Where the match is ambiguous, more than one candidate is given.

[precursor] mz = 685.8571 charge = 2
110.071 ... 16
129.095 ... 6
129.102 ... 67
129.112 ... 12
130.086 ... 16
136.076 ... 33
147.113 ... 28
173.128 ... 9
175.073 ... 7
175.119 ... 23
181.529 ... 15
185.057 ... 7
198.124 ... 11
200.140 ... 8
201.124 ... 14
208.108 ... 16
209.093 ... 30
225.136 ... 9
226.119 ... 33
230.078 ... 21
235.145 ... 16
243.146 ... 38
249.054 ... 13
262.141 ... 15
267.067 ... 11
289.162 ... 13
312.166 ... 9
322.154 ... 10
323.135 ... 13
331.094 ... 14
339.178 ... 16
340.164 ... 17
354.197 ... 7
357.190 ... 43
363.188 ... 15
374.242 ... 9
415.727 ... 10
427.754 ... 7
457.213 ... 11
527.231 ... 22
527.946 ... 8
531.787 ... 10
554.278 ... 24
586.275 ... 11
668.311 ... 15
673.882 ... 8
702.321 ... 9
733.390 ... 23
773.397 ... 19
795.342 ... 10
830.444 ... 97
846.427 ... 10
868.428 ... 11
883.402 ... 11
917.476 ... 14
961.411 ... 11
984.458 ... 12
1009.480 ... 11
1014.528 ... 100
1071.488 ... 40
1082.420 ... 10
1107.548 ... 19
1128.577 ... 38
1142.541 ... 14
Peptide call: NKNPSPPFDQVK 99%
Modifications: none
Theoretical neutral mass: 1369.6990 Da
Explained intensity: 46%
Bond coverage: 7 of 11
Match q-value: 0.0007
Protein's organism: Drosophila melanogaster
Ions assigned:
129.102	y(1)-18
130.086	y(1)-17
147.113	y(1)
225.136	b(2)-18
226.119	b(2)-17
243.146	b(2)
339.178	b(3)-18
340.164	b(3)-17
357.190	b(3)
374.242	y(3)
415.727	y(7)^2+
457.213	internal PPFD
733.390	y(6)
830.444	y(7)
917.476	y(8)
1014.528	y(9)
1128.577	y(10)

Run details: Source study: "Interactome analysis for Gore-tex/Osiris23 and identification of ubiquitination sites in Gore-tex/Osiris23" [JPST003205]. Sample origin: Drosophila melanogaster. Recorded for this sample: strain: Schneider 2 (S2) cells; material: cultured cells; medium: Sf-900II serum-free medium. Proteolysis: trypsin.